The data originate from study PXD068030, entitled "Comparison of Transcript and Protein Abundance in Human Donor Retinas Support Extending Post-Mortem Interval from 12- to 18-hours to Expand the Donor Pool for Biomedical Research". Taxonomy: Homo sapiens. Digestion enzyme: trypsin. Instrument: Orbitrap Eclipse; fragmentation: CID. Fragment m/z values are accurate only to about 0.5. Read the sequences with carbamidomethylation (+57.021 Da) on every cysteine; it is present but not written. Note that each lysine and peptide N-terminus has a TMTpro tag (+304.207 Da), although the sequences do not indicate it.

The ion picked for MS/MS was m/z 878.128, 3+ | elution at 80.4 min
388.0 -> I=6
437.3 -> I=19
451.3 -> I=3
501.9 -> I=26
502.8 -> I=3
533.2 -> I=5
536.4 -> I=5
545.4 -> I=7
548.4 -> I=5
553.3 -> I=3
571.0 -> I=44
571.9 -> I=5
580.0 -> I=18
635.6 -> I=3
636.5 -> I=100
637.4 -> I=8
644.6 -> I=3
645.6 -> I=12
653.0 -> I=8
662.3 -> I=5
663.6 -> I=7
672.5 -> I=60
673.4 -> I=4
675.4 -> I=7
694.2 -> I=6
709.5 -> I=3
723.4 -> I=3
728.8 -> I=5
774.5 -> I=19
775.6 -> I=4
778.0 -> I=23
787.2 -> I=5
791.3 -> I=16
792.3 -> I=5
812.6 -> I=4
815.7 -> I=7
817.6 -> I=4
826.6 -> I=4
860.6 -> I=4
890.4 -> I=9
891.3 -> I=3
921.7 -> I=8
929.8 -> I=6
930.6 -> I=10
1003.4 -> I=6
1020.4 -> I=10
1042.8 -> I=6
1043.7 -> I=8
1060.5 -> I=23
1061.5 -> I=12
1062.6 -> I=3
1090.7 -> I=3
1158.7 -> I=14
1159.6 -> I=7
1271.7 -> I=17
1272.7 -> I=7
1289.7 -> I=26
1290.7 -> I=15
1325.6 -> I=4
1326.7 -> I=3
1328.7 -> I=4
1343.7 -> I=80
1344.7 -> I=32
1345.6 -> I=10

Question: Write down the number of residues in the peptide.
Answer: Peptide length = 21 residues.

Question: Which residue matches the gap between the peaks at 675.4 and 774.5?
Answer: Observed difference: 99.1. Matching residue: valine (V). Residue mass: 99.1.

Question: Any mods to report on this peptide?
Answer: No modifications to list.

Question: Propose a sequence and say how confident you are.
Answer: QLEVVESSIPSVGLVEENEDR (confident)

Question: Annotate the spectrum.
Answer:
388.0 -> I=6 n/a
437.3 -> I=19 b_5(2+)
451.3 -> I=3 n/a
501.9 -> I=26 b_6(2+)
502.8 -> I=3 n/a
533.2 -> I=5 y_4
536.4 -> I=5 n/a
545.4 -> I=7 n/a
548.4 -> I=5 n/a
553.3 -> I=3 n/a
571.0 -> I=44 n/a
571.9 -> I=5 n/a
580.0 -> I=18 n/a
635.6 -> I=3 n/a
636.5 -> I=100 n/a
637.4 -> I=8 n/a
644.6 -> I=3 n/a
645.6 -> I=12 b_9(2+)
653.0 -> I=8 n/a
662.3 -> I=5 y_5
663.6 -> I=7 n/a
672.5 -> I=60 y_12(2+)
673.4 -> I=4 n/a
675.4 -> I=7 b_3
694.2 -> I=6 n/a
709.5 -> I=3 n/a
723.4 -> I=3 n/a
728.8 -> I=5 n/a
774.5 -> I=19 b_4
775.6 -> I=4 b_4 isotope
778.0 -> I=23 b_12-18(2+)
787.2 -> I=5 n/a
791.3 -> I=16 y_6
792.3 -> I=5 y_6 isotope
812.6 -> I=4 n/a
815.7 -> I=7 n/a
817.6 -> I=4 n/a
826.6 -> I=4 n/a
860.6 -> I=4 n/a
890.4 -> I=9 y_7
891.3 -> I=3 y_7 isotope
921.7 -> I=8 n/a
929.8 -> I=6 n/a
930.6 -> I=10 n/a
1003.4 -> I=6 y_8
1020.4 -> I=10 n/a
1042.8 -> I=6 n/a
1043.7 -> I=8 n/a
1060.5 -> I=23 y_9
1061.5 -> I=12 y_9 isotope
1062.6 -> I=3 n/a
1090.7 -> I=3 n/a
1158.7 -> I=14 b_8-18
1159.6 -> I=7 n/a
1271.7 -> I=17 b_9-18
1272.7 -> I=7 n/a
1289.7 -> I=26 b_9
1290.7 -> I=15 b_9 isotope
1325.6 -> I=4 y_12-18
1326.7 -> I=3 n/a
1328.7 -> I=4 n/a
1343.7 -> I=80 y_12
1344.7 -> I=32 y_12 isotope
1345.6 -> I=10 n/a

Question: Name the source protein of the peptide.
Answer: Nesprin-1 (SYNE1, Q8NF91), residues 6704 to 6724.